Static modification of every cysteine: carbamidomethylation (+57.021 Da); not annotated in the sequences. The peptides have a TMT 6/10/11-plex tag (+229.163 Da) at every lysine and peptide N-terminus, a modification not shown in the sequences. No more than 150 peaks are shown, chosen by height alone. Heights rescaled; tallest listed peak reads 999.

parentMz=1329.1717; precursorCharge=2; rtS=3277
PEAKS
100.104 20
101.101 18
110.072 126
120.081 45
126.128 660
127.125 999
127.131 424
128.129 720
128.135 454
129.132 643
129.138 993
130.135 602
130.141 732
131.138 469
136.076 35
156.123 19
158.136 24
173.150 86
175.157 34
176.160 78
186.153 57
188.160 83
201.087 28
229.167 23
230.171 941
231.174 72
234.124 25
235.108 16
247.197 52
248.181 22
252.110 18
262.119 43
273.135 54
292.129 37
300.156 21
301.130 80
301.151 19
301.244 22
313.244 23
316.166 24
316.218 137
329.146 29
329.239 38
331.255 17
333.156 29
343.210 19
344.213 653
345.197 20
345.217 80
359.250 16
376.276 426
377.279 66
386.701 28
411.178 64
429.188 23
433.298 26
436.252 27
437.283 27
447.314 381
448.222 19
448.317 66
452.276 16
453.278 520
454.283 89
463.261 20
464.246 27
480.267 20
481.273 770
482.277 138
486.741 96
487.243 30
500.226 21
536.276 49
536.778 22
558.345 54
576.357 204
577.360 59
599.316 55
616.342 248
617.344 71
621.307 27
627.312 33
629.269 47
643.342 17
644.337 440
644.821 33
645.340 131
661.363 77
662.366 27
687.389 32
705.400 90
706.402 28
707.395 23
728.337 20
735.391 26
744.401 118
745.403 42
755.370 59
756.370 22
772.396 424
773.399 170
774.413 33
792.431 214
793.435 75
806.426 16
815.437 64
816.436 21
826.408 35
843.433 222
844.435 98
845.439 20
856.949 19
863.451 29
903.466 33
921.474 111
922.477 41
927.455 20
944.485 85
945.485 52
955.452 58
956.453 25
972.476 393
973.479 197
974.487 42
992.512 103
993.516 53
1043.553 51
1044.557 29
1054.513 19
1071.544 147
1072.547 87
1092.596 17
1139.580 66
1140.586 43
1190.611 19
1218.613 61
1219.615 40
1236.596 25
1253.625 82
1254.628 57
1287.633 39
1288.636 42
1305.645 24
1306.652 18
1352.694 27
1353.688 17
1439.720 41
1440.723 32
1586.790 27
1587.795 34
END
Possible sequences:
  NHYQAEVFSVNFAESEEAK	0.99
Modifications: only the fixed ones
Molecular formula: C113[13C]8H179N27[15N]2O38
Calculated mass: 2656.3175 Da
Bond coverage: 18 of 18
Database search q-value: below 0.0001
Interpreted peaks: reporter (127.125) | reporter (129.138) | whole tag (230.171) | b2 (481.273) | reporter (130.141) | reporter (128.129) | reporter (126.128) | b1 (344.213) | reporter (129.132) | reporter (130.135) | a2 (453.278) | reporter (131.138) | reporter (128.135) | b3 (644.337) | y1 (376.276) | reporter (127.131) | b4 (772.396) | b6 (972.476) | y2 (447.314) | a3 (616.342) | b5 (843.433) | y5 (792.431) | y3 (576.357) | b6 M+1 (973.479) | b4 M+1 (773.399) | b7 (1071.544) | b2 M+1 (482.277) | a1 (316.218) | b3 M+1 (645.340) | Imm-H (110.072) | a4 (744.401) | y6 (921.474) | y7 (992.512) | b5 M+1 (844.435) | y4 (705.400) | a2 M+1 (454.283) | b7 M+1 (1072.547) | a6 (944.485) | y9 (1253.625) | b1 M+1 (345.217) | int. HY (301.130) | y5 M+1 (793.435) | whole tag M+1 (231.174) | a3 M+1 (617.344) | y1 M+1 (377.279) | y8 (1139.580) | y2 M+1 (448.317) | a5 (815.437) | b8 (1218.613) | b4-NH3 (755.370) | y3 M+1 (577.360) | b6-NH3 (955.452) | y9 M+1 (1254.628) | int. HY-CO (273.135) | y3-H2O (558.345) | y7 M+1 (993.516) | a6 M+1 (945.485) | a7 (1043.553) | Imm-F (120.081) | int. NF (262.119) | y8 M+1 (1140.586) | a4 M+1 (745.403) | b6 M+2 (974.487) | b9-H2O M+1 (1288.636) | y11 (1439.720) | y6 M+1 (922.477) | b8 M+1 (1219.615) | b9-H2O (1287.633) | int. YQ (292.129) | b5-NH3 (826.408) | Imm-Y (136.076) | y12 M+1 (1587.795) | y6-H2O (903.466) | y9++ (627.312) | y11 M+1 (1440.723) | y4-H2O (687.389) | int. NFA (333.156) | a7 M+1 (1044.557) | int. QAE (329.146) | int. AE (201.087) | y4 M+1 (706.402) | b2-NH3 (464.246) | y10 (1352.694) | y12 (1586.790) | y9-NH3 (1236.596) | b6-NH3 M+1 (956.453) | int. NF-CO (234.124) | b9 (1305.645) | int. HYQ (429.188) | b4-NH3 M+1 (756.370) | int. HYQA (500.226) | int. AEV (300.156) | a5 M+1 (816.436) | b2-H2O (463.261) | b5 M+2 (845.439) | a8 (1190.611) | int. FSVN (448.222) | b7-NH3 (1054.513) | int. SVN (301.151) | b9 M+1 (1306.652) | y10 M+1 (1353.688) | int. FS (235.108) | y1-NH3 (359.250)

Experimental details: Taxonomy: Mus musculus. Sample conditions: material: skeletal muscle. Proteins were proteolysed with trypsin. Analysis was carried out on Q Exactive HF.